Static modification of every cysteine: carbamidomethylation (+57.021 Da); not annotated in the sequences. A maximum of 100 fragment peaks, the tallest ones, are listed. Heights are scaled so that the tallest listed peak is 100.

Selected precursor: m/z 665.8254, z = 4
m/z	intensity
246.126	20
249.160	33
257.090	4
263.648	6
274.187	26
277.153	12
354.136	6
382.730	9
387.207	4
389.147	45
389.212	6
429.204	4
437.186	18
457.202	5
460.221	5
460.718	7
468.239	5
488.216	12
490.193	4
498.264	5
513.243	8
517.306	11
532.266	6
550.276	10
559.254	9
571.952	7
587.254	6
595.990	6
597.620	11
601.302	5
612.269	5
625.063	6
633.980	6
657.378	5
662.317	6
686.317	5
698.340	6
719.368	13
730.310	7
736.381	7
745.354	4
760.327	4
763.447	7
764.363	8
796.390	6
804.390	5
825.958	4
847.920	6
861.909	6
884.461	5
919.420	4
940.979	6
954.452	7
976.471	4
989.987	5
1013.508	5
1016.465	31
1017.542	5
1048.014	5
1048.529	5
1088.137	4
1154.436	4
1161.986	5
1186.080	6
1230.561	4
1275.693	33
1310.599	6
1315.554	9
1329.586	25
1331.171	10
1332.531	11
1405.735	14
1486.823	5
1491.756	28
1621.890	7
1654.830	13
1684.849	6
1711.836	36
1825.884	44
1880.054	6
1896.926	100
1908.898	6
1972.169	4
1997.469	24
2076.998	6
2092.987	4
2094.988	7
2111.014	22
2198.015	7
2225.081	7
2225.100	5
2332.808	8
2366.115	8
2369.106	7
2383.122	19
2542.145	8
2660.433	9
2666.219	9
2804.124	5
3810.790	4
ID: YICLDVANGYSEHFVEFVKDVR (99%)
Modifications: only the fixed ones
Formula: C121H178N30O36S
Error: -0.6 ppm
Bonds covered: 14 of 21
Organism: Homo sapiens
Residues the ladder does not order: D5-V6, S11-E12, H13-E16, F17-V18, V21-R22
Explained peaks:
249.160 → a2
274.187 → y2
277.153 → b2
387.207 → int(ICL)
389.147 → int(CLD)
389.212 → y3
437.186 → b3
488.216 → int(CLDV)
513.243 → int(EHFV)
517.306 → y4
532.266 → b4-H2O
550.276 → b4
625.063 → y21++++
763.447 → y6
764.363 → b6
847.920 → y14-NH3++
989.987 → y17-NH3++
1275.693 → y10
1491.756 → y12
1654.830 → y13
1711.836 → y14
1825.884 → y15
1896.926 → y16
2092.987 → y18-H2O
2111.014 → y18
2366.115 → y20-H2O
2369.106 → b20-H2O

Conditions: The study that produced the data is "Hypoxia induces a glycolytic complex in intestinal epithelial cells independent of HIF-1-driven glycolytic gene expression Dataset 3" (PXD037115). Sample origin: Homo sapiens. The study asks how hypoxia promotes glycolysis beyond HIF-1-driven transcription of glycolytic enzymes. Rate-limiting glycolytic enzymes were immunoprecipitated from Caco-2 intestinal epithelial cells kept in normoxia or hypoxia (1% O2), and their interactomes were analysed by mass spectrometry. Conditions of this sample: strain: Caco-2; material: cells. Proteins were cut into peptides with trypsin. Spectra from Q Exactive. Charge deconvolution was applied to those fragments whose charge was readable.